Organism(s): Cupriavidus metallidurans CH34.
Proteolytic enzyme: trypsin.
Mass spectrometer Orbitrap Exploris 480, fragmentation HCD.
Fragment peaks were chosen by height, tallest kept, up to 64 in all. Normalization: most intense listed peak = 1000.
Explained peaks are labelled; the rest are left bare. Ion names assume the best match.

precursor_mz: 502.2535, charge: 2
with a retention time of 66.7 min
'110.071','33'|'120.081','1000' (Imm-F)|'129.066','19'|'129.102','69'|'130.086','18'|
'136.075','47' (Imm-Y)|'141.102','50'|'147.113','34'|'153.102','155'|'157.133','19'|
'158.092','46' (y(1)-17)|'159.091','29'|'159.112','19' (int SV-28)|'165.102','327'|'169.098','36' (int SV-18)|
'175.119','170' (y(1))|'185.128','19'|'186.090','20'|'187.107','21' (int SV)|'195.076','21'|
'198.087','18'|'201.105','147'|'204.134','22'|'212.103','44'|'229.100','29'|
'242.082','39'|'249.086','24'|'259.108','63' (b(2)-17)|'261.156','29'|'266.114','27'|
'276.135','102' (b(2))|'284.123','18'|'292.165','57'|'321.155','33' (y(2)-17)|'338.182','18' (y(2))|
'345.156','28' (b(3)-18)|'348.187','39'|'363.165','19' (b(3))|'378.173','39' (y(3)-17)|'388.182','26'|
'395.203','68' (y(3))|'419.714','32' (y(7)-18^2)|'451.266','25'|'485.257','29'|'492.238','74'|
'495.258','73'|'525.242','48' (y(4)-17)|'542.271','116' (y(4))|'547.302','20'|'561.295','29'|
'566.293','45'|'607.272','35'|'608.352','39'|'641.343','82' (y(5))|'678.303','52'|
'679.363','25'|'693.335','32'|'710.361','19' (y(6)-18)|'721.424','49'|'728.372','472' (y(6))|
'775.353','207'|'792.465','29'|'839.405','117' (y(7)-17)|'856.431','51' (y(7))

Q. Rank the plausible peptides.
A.
  FQSVFGYR, 99%